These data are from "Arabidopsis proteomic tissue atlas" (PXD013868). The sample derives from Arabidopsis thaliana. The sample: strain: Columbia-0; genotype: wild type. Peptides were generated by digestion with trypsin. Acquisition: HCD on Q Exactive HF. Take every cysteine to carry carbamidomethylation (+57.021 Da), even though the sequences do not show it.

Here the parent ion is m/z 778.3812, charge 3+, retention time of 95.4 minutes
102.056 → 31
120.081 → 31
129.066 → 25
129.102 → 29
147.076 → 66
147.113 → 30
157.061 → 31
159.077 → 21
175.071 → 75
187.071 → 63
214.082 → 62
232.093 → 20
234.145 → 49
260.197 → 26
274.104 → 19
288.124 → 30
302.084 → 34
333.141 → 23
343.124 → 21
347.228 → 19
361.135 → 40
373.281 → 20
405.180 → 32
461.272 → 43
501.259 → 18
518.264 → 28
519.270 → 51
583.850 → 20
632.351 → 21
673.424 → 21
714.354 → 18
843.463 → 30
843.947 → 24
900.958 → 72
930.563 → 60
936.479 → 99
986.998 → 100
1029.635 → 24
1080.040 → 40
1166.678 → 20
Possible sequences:
* SSGETADDQFEHVGSILVNISK (confidence 99%)
PTMs: none
Elemental formula: C99H157N27O38
Theoretical neutral mass: 2332.1183 Da
Backbone bonds with an ion: 13 of 21
Order not shown by the fragments: D7-E11, G14-I16, L17-V18
Marked peaks:
* 102.056 = imm(E)
* 120.081 = imm(F)
* 129.102 = y1-H2O
* 147.076 = a2
* 147.113 = y1
* 157.061 = b2-H2O
* 159.077 = internal GE-CO
* 175.071 = b2
* 187.071 = internal GE
* 214.082 = b3-H2O
* 232.093 = b3
* 234.145 = y2
* 274.104 = internal SGE
* 333.141 = a4
* 343.124 = b4-H2O
* 347.228 = y3
* 361.135 = b4
* 405.180 = internal QFE
* 461.272 = y4
* 583.850 = y11++
* 673.424 = y6
* 900.958 = y16++
* 930.563 = y9
* 936.479 = y17++
* 986.998 = y18++
* 1029.635 = y10
* 1080.040 = y20++
* 1166.678 = y11